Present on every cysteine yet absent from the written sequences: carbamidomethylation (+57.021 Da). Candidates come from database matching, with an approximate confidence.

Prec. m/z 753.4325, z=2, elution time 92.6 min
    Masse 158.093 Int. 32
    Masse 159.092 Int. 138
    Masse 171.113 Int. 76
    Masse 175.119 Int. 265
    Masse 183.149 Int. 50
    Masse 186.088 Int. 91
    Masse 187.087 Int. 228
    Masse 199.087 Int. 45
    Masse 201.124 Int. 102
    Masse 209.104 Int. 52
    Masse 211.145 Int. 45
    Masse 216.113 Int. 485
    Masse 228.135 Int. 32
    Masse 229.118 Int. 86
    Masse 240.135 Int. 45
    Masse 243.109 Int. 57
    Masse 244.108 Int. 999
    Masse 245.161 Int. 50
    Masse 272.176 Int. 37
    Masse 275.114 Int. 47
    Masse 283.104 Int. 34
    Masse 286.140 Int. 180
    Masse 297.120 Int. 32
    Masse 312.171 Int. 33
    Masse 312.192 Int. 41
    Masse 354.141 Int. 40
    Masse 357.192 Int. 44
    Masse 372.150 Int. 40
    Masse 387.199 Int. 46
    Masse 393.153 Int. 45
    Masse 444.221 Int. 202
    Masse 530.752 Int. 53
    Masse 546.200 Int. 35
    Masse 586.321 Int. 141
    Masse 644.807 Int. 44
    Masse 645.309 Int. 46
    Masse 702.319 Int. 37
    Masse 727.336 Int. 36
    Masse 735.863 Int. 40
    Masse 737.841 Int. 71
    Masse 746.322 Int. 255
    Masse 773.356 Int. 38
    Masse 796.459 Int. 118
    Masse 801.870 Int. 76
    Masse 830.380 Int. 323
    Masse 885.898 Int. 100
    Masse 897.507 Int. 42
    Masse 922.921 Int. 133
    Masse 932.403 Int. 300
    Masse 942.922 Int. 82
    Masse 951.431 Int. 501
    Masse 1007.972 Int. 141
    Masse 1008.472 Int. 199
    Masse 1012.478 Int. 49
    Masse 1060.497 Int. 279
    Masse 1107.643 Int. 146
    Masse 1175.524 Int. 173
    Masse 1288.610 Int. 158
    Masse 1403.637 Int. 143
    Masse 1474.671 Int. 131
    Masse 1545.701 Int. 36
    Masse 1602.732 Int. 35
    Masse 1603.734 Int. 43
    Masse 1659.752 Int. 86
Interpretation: DLGLPLTPLPDNLK
Match confidence: very likely, 90%
Also possible: none
Modified residues: none; Molecular formula: C69H116N16O21; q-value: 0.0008; Source protein: Light-harvesting complex stress-related protein 1, chloroplastic (LHCSR1, P93664); Protein positions: 238-251
Labelled peaks:
ion	m/z
y5	586.321
y7	796.459
y8	897.507
y10	1107.643
b2	229.118
b3	286.140
a2	201.124

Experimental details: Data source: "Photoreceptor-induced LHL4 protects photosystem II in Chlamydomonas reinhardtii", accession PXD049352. Sample species: Chlamydomonas reinhardtii. Protease for the digest: trypsin. The mass spectrometer used for acquisition was Orbitrap Exploris 480.